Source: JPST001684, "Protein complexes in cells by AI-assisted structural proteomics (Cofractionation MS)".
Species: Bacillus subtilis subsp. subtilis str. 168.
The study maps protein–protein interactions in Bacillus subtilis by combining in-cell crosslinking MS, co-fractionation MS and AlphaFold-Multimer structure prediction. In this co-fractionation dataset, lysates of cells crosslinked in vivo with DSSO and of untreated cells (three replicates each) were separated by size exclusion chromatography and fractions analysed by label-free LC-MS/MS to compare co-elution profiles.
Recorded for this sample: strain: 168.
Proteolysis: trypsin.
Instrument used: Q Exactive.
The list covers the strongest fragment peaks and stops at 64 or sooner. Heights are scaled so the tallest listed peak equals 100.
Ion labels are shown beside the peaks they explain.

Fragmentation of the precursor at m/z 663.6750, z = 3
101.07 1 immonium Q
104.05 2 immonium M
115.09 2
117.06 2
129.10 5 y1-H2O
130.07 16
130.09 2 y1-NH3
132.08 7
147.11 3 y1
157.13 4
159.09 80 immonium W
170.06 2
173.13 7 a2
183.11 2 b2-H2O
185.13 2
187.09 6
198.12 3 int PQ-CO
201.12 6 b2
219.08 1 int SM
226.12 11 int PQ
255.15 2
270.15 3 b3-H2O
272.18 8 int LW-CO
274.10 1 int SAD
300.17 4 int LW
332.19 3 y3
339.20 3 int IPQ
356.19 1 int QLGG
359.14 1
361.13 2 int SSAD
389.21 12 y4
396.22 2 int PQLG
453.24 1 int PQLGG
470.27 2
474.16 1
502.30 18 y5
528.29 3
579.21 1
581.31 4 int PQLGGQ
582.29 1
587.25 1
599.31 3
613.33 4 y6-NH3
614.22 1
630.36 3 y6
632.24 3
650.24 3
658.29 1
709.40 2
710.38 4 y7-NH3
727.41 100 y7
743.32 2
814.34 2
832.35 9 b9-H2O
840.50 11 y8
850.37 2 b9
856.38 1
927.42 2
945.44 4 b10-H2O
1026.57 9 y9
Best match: ISSADSMASLWIPQLGGQK
Probability: 99%
Modifications: none; Molecular formula: C87H141N23O28S; Monoisotopic mass: 1988.0037 Da; Mass error: -0.3 ppm; Bond coverage: 10 of 18; Protein: Quinol oxidase subunit 2 (qoxA, P34957); Precursor neutral mass: 1988.003 Da